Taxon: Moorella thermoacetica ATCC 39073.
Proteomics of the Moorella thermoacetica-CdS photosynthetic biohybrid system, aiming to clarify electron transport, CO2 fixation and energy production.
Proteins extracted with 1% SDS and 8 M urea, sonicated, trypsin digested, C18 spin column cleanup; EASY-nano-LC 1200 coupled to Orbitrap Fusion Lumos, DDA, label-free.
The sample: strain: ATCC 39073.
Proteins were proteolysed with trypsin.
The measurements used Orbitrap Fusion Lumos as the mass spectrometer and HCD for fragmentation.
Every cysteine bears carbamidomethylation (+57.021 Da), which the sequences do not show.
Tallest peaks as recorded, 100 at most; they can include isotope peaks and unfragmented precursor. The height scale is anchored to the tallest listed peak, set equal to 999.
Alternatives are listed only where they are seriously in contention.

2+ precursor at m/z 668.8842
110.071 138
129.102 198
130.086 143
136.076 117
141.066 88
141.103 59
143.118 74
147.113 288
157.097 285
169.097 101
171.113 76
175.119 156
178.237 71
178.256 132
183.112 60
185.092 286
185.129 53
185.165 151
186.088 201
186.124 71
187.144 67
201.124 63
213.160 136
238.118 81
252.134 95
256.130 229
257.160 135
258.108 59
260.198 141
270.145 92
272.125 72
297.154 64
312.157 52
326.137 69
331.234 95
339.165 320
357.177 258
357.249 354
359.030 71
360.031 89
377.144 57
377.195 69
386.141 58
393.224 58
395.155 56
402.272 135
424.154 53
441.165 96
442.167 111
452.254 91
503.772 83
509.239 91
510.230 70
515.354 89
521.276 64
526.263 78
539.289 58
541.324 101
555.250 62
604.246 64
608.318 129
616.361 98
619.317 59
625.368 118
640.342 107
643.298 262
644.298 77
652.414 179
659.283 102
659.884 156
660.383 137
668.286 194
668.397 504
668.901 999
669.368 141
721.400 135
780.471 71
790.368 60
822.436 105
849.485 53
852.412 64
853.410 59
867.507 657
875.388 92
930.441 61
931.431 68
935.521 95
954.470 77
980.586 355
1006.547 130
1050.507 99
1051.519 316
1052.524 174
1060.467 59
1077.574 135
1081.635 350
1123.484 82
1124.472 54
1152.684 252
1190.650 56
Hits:
- SPATISQHLAALK (0.99)
Mods: none; Molecular formula: C59H101N17O18; Matched intensity: 46%; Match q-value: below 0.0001
Explained peaks: 110.071: H immonium, 129.102: y1-H2O, 130.086: y1-NH3, 141.103: internal PA-CO, 147.113: y1, 157.097: a2, 169.097: internal PA, 183.112: internal IS-H2O, 185.092: b2, 185.129: internal LA, 201.124: internal IS, 238.118: b3-H2O, 252.134: internal PAT-H2O, 256.130: b3, 260.198: y2, 270.145: internal PAT, 331.234: y3, 339.165: b4-H2O, 357.177: b4, 393.224: internal HLAA, 402.272: y4, 452.254: b5-H2O, 503.772: b10++, 515.354: y5, 539.289: b11++, 541.324: y10++, 616.361: y12-H2O++, 625.368: y12++, 652.414: y6, 659.884: precursor-H2O++, 660.383: precursor-H2O++ M+1, 780.471: y7, 849.485: y8-H2O, 867.507: y8, 980.586: y9, 1006.547: b10, 1077.574: b11, 1081.635: y10, 1152.684: y11, 1190.650: b12